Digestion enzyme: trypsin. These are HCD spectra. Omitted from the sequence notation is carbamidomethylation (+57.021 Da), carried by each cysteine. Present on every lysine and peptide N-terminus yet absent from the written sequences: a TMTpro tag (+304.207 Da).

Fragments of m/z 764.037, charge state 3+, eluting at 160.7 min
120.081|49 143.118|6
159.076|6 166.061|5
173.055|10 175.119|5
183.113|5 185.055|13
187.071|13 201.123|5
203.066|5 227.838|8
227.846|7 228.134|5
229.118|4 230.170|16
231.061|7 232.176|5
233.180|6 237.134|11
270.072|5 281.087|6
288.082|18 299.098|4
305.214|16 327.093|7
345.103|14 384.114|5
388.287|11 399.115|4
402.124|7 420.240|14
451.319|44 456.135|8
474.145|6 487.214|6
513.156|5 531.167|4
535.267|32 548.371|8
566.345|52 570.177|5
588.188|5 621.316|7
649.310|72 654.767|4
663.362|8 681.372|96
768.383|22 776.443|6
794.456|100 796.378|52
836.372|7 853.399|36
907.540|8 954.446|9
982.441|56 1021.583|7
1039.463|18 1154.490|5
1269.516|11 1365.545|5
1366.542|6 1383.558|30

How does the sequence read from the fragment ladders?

In neutral form, the 3+ precursor at m/z 764.037 has a mass of 2289.089 Da.

y series, C-terminal end first, starting from the mass of water plus a proton (19.018):
y1 451.319: +432.301 = K(+304.21)
y2 566.345: +115.026 = D
y3 681.372: +115.027 = D
y4 794.456: +113.084 = L/I
y5 907.540: +113.084 = L/I
y 1021.583: +114.043 = a gap consistent with N, or G + G
Mass difference, last y ion to MH+: 1268.51 = an unresolved gap

b ions read from the N-terminal end; the starting point is a proton (1.007):
b1 420.240: +419.233 = D with the terminal +304.21
b2 535.267: +115.027 = D
b3 649.310: +114.043 = N
b4 796.378: +147.068 = F
b5 853.399: +57.021 = G
b6 982.441: +129.042 = E
b7 1039.463: +57.022 = G
b8 1154.490: +115.027 = a gap consistent with D
b9 1269.516: +115.026 = D
b 1383.558: +114.042 = a gap consistent with N, or G + G

Combined: DDNFGEG<115.027>D<114.042>LLDDK. These steps give only the mass of each gap. Each L may be isoleucine.

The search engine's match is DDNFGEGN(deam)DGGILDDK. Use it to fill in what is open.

N(deam) weighs 115.027, for the gap of 115.027.
GG weighs 114.043, for the gap of 114.042.
Calculated mass 2289.089 Da; observed 2289.089 Da.

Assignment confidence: very high
Ion assignments: 451.32 [y1 +K] | 566.35 [y2 +D] | 681.37 [y3 +D] | 794.46 [y4 +L] | 907.54 [y5 +I] | 1021.58 [y7 +GG] | 420.24 [b1 +D] | 535.27 [b2 +D] | 649.31 [b3 +N] | 796.38 [b4 +F] | 853.40 [b5 +G] | 982.44 [b6 +E] | 1039.46 [b7 +G] | 1154.49 [b8 +N(deam)] | 1269.52 [b9 +D] | 1383.56 [b11 +GG] | 663.36 [y3-H2O] | 776.44 [y4-H2O] | 836.37 [b5-NH3] | 1365.55 [b11-H2O] | 1366.54 [b11-NH3] | 621.32 [a3] | 768.38 [a4] | 954.45 [a6] | 159.08 [internal GE-CO] | 173.06 [internal GN(deam)] | 187.07 [internal GE] | 201.12 [internal LD-CO] | 203.07 [internal N(deam)D-CO] | 228.13 [internal GGI] | 229.12 [internal LD] | 231.06 [internal N(deam)D] | 288.08 [internal GN(deam)D] | 345.10 [internal GN(deam)DG] | 120.08 [immonium F] | 305.21 [tag ion]